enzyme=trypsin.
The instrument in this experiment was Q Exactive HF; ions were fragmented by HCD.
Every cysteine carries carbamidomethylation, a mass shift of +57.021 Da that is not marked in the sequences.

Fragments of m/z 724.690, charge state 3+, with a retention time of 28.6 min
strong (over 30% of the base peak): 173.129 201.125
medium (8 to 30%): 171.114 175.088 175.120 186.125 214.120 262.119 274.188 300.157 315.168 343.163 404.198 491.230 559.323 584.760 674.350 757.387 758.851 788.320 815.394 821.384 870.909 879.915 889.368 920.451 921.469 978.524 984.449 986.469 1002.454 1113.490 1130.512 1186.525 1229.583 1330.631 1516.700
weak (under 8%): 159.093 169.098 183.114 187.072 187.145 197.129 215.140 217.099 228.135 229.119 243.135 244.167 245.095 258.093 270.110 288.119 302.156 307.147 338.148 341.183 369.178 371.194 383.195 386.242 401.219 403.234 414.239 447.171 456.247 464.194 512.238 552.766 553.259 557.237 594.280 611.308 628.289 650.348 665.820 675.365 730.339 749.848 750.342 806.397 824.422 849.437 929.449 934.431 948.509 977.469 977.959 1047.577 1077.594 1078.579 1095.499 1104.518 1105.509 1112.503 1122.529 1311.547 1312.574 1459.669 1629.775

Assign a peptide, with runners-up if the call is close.
TVNVELGETVQLTCHSPCK, 99%

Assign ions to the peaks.
ion	m/z
internal-LG	171.11
a2	173.13
b2-H2O	183.11
internal-VN-CO	186.13
internal-GE	187.07
internal-LT-CO	187.15
internal-LT-H2O	197.13
b2	201.13
internal-VN	214.12
internal-LT	215.14
internal-VQ	228.14
internal-VE	229.12
internal-EL	243.14
internal-PC	258.09
internal-GET-H2O	270.11
internal-GET	288.12
internal-ELG	300.16
y2	307.15
b3	315.17
internal-NVE	343.16
a4	386.24
y3	404.20
b4	414.24
internal-NVEL	456.25
y4	491.23
y5	628.29
y11++	665.82
y12++	730.34
y13-H2O++	749.85
y13-NH3++	750.34
y13++	758.85
y6	788.32
y14++	815.39
b8-H2O	824.42
y15-H2O++	870.91
y15++	879.92
y7	889.37
y16-H2O++	920.45
y16++	929.45
y17-H2O++	977.47
y17-NH3++	977.96
y8-H2O	984.45
y17++	986.47
y8	1002.45
y9-H2O	1112.50
y9-NH3	1113.49
y9	1130.51
y10	1229.58
y11	1330.63
y12	1459.67
y13	1516.70
y14	1629.78

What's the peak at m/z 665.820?
The m/z 665.820 peak is y11++, meaning the last 11 residues (TVQLTCHSPCK), charge 2+.

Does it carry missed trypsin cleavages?
None.

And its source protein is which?
Polymeric immunoglobulin receptor (PIGR, A0A9L0T780), residues 571 to 589.

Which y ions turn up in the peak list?
y2, y3, y4, y5, y6, y7, y8, y9, y10, y11, y12, y13, y14, y15, y16 and y17.